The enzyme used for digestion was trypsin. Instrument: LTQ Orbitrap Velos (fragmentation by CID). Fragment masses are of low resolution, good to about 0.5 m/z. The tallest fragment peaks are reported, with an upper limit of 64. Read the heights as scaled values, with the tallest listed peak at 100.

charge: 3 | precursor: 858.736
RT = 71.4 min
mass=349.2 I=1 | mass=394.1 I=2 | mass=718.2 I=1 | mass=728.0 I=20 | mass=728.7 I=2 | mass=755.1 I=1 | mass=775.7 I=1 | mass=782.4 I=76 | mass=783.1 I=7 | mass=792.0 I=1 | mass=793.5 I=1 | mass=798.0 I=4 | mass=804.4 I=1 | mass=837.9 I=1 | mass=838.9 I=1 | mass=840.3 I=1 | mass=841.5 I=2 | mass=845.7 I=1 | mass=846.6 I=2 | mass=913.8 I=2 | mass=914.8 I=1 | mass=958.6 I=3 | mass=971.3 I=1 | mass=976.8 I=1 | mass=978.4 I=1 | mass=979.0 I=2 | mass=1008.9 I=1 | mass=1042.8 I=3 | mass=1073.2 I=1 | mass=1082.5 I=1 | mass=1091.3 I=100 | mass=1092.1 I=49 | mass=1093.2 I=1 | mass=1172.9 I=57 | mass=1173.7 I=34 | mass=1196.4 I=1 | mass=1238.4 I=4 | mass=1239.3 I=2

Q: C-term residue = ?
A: Lysine, K.

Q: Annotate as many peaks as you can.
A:
- 913.8: y15^2
- 1042.8: y17^2
- 1091.3: y18^2
- 728.0: y18^3
- 1172.9: y19^2
- 782.4: y19^3
- 1238.4: y20^2
- 394.1: b3

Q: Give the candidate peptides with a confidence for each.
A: VMYPEEFEDLDLEKEGNEIFK [0.99]

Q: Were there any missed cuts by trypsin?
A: The enzyme failed to cut after K14, giving a count of 1.

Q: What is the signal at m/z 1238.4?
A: m/z 1238.4 is identified as y20^2, representing the last 20 residues (MYPEEFEDLDLEKEGNEIFK), charge 2+.

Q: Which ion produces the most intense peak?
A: For m/z 1091.3, the assignment is y18^2: the last 18 residues (PEEFEDLDLEKEGNEIFK), charge 2+.

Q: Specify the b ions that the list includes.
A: b3.